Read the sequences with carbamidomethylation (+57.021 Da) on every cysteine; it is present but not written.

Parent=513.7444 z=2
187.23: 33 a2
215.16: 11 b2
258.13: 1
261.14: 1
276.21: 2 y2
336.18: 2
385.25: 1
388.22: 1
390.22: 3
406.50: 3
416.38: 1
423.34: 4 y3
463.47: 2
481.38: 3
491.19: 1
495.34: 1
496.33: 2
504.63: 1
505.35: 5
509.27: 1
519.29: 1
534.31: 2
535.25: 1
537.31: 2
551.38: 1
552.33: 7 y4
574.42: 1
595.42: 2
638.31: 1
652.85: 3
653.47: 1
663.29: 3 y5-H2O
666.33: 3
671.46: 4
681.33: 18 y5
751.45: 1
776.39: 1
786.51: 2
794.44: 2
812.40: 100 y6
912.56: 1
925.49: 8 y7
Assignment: TLMEEFEK (prob. 99%)
Modified residues: none | Share of listed intensity explained: 75% | Bond coverage: 6 of 7 | Residues the ladder does not order: E7-K8

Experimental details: Conditions of this sample: run type: fraction series; organism: Candidatus Nanohaloarchaeum antarcticus with Halorubrum lacusprofundi (enrichment co-culture); material: cells (whole cell protein extract); extract: SDS-PAGE gel slice, in-gel trypsin digest; fraction: gel slice 95-175 kDa. Proteolytic enzyme: trypsin. For these measurements the instrument was Orbitrap Fusion Lumos. The fragment scans are low resolution (about ±0.5 m/z).